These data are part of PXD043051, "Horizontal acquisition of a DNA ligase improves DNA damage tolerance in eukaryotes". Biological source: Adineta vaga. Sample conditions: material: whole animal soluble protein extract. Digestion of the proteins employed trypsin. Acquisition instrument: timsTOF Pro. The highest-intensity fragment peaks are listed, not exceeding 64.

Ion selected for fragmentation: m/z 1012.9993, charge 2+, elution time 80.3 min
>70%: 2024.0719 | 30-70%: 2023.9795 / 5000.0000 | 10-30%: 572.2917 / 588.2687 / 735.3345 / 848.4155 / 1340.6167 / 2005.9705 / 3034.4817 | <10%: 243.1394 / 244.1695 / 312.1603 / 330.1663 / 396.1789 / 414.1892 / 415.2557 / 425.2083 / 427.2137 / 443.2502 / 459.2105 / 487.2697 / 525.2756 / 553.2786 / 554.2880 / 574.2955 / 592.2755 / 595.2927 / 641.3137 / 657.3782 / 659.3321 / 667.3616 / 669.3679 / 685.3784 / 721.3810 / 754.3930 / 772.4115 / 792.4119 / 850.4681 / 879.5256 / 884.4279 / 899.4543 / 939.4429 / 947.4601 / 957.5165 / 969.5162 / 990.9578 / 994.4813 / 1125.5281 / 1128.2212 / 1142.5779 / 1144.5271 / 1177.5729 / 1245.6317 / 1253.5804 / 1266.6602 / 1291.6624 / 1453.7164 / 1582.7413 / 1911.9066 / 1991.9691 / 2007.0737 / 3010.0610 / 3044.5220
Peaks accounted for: 312.1603 = b3-H2O | 330.1663 = b3 | 415.2557 = a4 | 425.2083 = y3 | 443.2502 = b4 | 459.2105 = SELE internal | 554.2880 = b5-H2O | 572.2917 = b5 | 588.2687 = y4 | 657.3782 = a6 | 667.3616 = b6-H2O | 685.3784 = b6 | 735.3345 = y5 | 754.3930 = b7-H2O | 772.4115 = b7 | 848.4155 = y6 | 947.4601 = y15-H2O 2+ | 1125.5281 = y8 | 1177.5729 = b10 | 1253.5804 = y9 | 1340.6167 = y10 | 1453.7164 = y11 | 1582.7413 = y12 | 1911.9066 = y15
Peptide: ISELELSQNYLFYYDK
Assignment confidence: very high
Molecular formula: C95H137N19O30 | Calculated mass: 2023.9779 Da | Precursor error: +3.0 ppm | Matched intensity: 36% | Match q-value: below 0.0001 | Order not shown by the fragments: S2-E3, N9-Y10, Y14-K16